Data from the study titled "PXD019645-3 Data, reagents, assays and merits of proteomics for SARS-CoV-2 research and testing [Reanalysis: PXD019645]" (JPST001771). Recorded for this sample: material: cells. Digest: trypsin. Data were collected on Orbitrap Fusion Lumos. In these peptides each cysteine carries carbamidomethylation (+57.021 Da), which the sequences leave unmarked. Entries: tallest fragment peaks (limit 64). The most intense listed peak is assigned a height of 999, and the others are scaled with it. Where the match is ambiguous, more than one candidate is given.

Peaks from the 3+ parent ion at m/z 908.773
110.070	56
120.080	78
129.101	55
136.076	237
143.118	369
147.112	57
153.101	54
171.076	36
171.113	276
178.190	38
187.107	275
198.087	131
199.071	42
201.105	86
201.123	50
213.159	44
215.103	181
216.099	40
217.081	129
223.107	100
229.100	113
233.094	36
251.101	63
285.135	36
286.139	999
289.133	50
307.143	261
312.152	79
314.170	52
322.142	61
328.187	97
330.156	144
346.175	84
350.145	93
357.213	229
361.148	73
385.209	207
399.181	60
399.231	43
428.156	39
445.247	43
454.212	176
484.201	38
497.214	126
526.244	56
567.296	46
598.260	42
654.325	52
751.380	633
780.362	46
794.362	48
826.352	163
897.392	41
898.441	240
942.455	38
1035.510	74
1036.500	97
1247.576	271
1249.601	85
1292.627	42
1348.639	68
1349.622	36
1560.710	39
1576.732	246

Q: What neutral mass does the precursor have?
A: With 1.00728 as the proton mass, (m/z − 1.00728) × 3 = 2723.297 Da.

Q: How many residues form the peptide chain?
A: 24 residues in total.

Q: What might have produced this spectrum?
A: AVDVLSELSYAPMTPDHFPSLFCK
Probability: 99%
Next best: none close

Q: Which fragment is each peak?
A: 110.07 -> imm H, 120.08 -> imm F, 129.10 -> y1-H2O+, 136.08 -> imm Y, 143.12 -> a2+, 147.11 -> y1+, 153.10 -> b2-H2O+, 171.11 -> b2+, 187.11 -> internal VD-CO, 199.07 -> internal SE-H2O, 201.11 -> internal PM-CO, 201.12 -> internal LS, 213.16 -> internal VL, 215.10 -> internal VD, 217.08 -> internal SE, 223.11 -> internal SY-CO, 229.10 -> internal PM, 233.09 -> internal MT, 251.10 -> internal SY, 285.14 -> internal HF, 286.14 -> b3+, 289.13 -> y2-H2O+, 307.14 -> y2+, 314.17 -> internal VDV, 322.14 -> internal SYA, 328.19 -> internal DVL, 350.15 -> internal PDH, 357.21 -> a4+, 385.21 -> b4+, 445.25 -> internal FPSL, 454.21 -> y3+, 497.21 -> internal PDHF, 567.30 -> y4+, 654.33 -> y5+, 751.38 -> y6+, 780.36 -> y13-NH3++, 897.39 -> y15-NH3++, 898.44 -> y7+, 1035.51 -> y8+, 1247.58 -> y10+, 1348.64 -> y11+, 1576.73 -> y13+

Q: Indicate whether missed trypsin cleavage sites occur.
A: No missed cleavages.

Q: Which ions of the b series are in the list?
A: b2, b3 and b4.

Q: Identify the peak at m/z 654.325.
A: The peak at m/z 654.325 comes from y5+, that is, the last 5 residues (SLFCK), charge 1+.